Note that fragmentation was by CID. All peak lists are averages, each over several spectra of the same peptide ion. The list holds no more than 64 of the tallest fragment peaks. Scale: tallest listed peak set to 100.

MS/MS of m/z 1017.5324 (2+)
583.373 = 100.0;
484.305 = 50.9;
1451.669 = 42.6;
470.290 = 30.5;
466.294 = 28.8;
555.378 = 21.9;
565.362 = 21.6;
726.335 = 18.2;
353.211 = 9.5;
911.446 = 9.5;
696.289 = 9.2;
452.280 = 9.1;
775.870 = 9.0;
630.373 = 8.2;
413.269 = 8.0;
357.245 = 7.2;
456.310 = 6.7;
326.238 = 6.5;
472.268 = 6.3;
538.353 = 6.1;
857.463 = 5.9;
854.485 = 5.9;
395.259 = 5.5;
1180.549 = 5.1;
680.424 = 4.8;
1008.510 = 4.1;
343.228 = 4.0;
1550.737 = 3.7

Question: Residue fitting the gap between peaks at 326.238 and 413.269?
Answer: It works out to 87.031, which fits serine (S) (residue mass 87.032).

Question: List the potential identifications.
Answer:
1. LVLSAVPSSYC(+57.02)SGQLDPLK (confidence 0.99)

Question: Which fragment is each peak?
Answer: b3 = 326.238 | y3 = 357.245 | b4-H2O = 395.259 | b4 = 413.269 | a5 = 456.310 | b5-H2O = 466.294 | y4 = 472.268 | b5 = 484.305 | a6 = 555.378 | b6-H2O = 565.362 | b6 = 583.373 | b7 = 680.424 | y13++ = 726.335 | y14++ = 775.870 | b9 = 854.485 | y8 = 857.463 | y17++ = 911.446 | p-H2O++ = 1008.510 | y10 = 1180.549 | y13 = 1451.669 | y14 = 1550.737

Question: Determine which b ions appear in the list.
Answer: b3, b4, b5, b6, b7 and b9.

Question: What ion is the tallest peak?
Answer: The annotation at m/z 583.373 is b6, which stands for the first 6 residues (LVLSAV), charge 1+.